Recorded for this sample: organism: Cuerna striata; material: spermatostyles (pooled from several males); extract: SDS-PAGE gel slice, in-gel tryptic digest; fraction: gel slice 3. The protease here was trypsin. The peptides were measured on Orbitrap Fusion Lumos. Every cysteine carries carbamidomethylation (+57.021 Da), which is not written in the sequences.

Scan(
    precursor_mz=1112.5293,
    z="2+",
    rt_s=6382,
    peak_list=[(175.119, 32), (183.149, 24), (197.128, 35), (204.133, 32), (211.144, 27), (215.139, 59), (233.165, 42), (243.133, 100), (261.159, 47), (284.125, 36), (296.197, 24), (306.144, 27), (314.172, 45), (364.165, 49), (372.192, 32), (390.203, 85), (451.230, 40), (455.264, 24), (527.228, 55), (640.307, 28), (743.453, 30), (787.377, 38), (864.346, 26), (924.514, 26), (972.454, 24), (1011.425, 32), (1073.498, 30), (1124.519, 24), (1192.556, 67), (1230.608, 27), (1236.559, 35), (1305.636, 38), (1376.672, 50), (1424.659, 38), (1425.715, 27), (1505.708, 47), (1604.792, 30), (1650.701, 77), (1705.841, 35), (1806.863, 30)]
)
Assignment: ELFIAPEGMYTGQFLYCGK
How sure: 99%
Calculated mass: 2223.0380 Da; Precursor error: +2.7 ppm; Intensity explained: 51%; Bonds covered: 12 of 18; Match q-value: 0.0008; Measured neutral mass: 2223.044 Da; Order taken from the database: E1-L2, I4-A5, P6-E7, G8-M9, G12-Q13, G18-K19
Peaks accounted for: y2 (204.133), a2 (215.139), internal LF-CO (233.165), b2 (243.133), internal LF (261.159), internal PEG (284.125), y3 (364.165), b3-H2O (372.192), b3 (390.203), y4 (527.228), y5 (640.307), y6 (787.377), y8 (972.454), y9 (1073.498), y10 (1236.559), y12 (1424.659), y14 (1650.701)